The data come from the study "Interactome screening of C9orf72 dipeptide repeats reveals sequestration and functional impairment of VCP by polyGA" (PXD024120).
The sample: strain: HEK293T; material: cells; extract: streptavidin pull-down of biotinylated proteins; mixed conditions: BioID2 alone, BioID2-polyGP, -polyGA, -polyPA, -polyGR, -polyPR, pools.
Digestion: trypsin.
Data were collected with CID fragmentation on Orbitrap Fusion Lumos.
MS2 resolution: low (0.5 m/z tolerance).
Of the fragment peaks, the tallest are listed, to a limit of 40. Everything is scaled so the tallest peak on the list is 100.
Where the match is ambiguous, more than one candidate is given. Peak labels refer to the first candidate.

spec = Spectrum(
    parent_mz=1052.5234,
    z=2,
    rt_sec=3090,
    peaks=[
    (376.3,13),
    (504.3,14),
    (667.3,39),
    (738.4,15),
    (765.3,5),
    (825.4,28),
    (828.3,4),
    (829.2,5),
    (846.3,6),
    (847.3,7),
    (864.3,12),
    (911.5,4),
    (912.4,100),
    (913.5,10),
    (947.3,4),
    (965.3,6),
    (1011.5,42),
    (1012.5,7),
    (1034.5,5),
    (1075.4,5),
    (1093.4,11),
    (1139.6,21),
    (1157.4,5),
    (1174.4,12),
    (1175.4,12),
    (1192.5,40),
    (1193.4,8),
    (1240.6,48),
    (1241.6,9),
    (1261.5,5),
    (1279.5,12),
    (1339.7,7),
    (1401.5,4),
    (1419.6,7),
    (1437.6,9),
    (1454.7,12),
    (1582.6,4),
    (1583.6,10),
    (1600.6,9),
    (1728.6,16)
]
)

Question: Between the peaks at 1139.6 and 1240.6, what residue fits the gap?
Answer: Peak-to-peak difference 101.0; matches threonine (T), residue mass 101.0.

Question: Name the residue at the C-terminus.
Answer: Lysine [K].

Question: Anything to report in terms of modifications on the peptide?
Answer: Yes, list a TMT 6/10/11-plex tag on K17.

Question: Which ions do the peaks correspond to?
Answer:
mz,ion
376.3,y1 +K[+229.1629]
504.3,y2 +Q
667.3,y3 +Y
738.4,y4 +A
825.4,y5 +S
912.4,y6 +S
1011.5,y7 +V
1139.6,y8 +Q
1240.6,y9 +T
1339.7,y10 +V
1454.7,y11 +D
765.3,b7
864.3,b8 +V
965.3,b9 +T
1093.4,b10 +Q
1192.5,b11 +V
1279.5,b12 +S
1437.6,b14 +SA
1600.6,b15 +Y
1728.6,b16 +Q
846.3,b8-H2O
847.3,b8-NH3
947.3,b9-H2O
1075.4,b10-H2O
1174.4,b11-H2O
1261.5,b12-H2O
1419.6,b14-H2O
1582.6,b15-H2O
1583.6,b15-NH3 or y12
913.5,y6 iso1
1012.5,y7 iso1
1193.4,b11 iso1
1241.6,y9 iso1

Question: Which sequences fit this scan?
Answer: NASTFEDVTQVSSAYQK[+229.1629]
Posterior probability: 99%
Other possibilities: none